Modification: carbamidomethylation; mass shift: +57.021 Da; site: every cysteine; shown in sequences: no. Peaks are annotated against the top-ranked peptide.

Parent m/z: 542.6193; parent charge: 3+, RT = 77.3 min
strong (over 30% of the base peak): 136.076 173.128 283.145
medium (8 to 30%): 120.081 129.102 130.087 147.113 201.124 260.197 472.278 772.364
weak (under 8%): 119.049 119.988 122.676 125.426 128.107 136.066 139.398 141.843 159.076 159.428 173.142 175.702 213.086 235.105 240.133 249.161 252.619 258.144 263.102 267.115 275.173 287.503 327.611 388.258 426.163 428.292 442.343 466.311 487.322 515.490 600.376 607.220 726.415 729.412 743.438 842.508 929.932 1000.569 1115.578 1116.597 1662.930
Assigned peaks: {"y1": 147.113, "y2": 260.197, "y4": 472.278, "y5": 600.376, "y6": 729.412, "y7": 842.508, "y9": 1000.569, "y10": 1115.578, "b2": 201.124, "y1-H2O": 129.102, "y1-NH3": 130.087, "a2": 173.128, "internal-AS": 159.076, "internal-PD": 213.086, "internal-EK-H2O": 240.133, "internal-EK": 258.144, "internal-FD": 263.102, "imm F": 120.081, "imm Y": 136.076}
Ranked matches:
- SLYFDASLEKPDLK, 99%
Monoisotopic mass: 1624.8348 Da
Matched intensity: 69%
Residues whose order the peaks leave open: S1-L2, Y3-F4, A6-S7, P11-D12
Probable second peptide in the scan: HYEIATGIQQVLQK/3 at m/z 543.30, with y2 275.173, y3 388.258, y4 487.322, y6 743.438, b7 772.364

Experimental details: Sample conditions: organism: Helicobacter pylori. Cleavage enzyme: trypsin.